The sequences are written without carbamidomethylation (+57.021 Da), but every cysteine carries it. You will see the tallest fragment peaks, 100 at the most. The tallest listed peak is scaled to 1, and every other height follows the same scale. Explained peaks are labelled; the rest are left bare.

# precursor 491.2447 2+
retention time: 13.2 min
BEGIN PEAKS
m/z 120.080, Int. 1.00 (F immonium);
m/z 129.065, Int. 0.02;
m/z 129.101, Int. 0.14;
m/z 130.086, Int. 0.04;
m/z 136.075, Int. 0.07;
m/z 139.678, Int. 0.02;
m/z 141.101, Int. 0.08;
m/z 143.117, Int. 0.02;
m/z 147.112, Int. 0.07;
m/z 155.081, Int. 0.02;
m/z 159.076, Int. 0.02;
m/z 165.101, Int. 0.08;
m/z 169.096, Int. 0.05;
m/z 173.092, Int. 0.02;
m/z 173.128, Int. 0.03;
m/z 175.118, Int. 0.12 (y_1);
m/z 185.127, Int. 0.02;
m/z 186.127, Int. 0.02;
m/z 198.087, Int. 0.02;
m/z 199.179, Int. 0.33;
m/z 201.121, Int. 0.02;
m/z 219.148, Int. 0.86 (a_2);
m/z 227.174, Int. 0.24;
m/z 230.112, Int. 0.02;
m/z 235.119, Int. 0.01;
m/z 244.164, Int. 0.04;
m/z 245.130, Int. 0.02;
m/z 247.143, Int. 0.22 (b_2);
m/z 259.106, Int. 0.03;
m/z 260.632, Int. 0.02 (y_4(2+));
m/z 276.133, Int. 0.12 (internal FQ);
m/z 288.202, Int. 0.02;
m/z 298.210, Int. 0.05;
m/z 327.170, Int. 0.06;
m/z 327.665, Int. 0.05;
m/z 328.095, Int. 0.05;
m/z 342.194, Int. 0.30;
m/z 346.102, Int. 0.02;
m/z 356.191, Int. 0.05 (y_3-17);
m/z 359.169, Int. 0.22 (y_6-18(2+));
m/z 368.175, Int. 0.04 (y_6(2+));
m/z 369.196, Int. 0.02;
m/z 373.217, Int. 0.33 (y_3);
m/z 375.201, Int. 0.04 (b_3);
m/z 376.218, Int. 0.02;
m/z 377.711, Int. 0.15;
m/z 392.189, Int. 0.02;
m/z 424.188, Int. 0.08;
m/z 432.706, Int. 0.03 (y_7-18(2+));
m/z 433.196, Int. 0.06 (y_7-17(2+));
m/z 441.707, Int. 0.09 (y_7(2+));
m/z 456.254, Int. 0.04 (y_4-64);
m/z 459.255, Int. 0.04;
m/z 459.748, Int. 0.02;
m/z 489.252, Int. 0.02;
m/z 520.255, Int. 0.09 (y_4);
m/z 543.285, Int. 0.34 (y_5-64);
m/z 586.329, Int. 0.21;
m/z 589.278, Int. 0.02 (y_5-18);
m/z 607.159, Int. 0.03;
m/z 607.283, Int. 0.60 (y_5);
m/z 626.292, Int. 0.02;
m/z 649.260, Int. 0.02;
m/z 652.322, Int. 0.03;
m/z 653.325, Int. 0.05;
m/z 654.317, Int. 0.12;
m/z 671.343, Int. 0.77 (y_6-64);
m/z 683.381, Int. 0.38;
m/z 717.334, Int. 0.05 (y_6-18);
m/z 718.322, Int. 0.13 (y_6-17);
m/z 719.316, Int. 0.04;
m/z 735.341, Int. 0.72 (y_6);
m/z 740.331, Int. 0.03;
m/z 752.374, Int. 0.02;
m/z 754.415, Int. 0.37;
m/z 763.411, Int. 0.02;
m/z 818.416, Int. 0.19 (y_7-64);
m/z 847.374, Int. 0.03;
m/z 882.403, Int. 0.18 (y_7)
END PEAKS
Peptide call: VFQSM[Oxidation]PTR
Assignment confidence: very high
Competing matches: none found
Mass error: -0.1 ppm
Backbone bonds with an ion: 6 of 7
Source protein: Embryonic developmental protein tofu-6 (tofu-6, Q09293)
Taxon: Caenorhabditis elegans
Observed mass: 980.475 Da
Order not fixed by the main ion series: P6-T7

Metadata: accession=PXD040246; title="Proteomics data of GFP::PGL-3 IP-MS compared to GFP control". Sample species: Caenorhabditis elegans. Sample conditions: material: embryos; treatment: heat stress (26 °C); extract: GFP-Trap immunoprecipitation. Protease used: trypsin. Fragmentation by HCD; spectra measured on Orbitrap Exploris 480.